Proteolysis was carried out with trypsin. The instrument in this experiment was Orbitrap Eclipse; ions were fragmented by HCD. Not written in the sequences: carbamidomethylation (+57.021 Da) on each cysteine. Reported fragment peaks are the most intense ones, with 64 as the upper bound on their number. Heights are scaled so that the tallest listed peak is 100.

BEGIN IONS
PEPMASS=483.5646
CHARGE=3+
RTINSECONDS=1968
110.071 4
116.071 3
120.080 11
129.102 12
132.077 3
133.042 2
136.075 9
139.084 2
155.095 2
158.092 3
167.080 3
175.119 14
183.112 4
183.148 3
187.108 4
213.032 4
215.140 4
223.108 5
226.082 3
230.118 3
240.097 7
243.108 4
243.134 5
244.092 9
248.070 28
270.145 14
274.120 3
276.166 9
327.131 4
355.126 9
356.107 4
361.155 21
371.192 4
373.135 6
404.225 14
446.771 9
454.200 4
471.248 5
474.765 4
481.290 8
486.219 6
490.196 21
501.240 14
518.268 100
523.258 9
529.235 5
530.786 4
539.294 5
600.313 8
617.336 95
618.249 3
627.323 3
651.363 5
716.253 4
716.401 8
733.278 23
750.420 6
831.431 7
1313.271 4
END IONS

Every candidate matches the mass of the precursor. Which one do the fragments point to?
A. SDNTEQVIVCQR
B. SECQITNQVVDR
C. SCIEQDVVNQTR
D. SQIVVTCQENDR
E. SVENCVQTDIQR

C, i.e. SCIEQDVVNQTR.

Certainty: 99%
Interpreted peaks:
133.042,imm(C(cam))
158.092,y_1-NH3
175.119,y_1
215.140,int(IE-CO)
243.108,int(NQ)
243.134,int(IE)
244.092,int(QD)
248.070,b_2
274.120,int(CI)
276.166,y_2
355.126,int(EQD-H2O)
361.155,b_3
371.192,int(IEQ)
373.135,int(EQD)
404.225,y_3
471.248,y_8-H2O 2+
486.219,int(IEQD)
490.196,b_4
501.240,y_4-NH3
518.268,y_4
600.313,y_5-NH3
617.336,y_5
618.249,b_5
716.253,b_6-NH3
716.401,y_6
733.278,b_6
831.431,y_7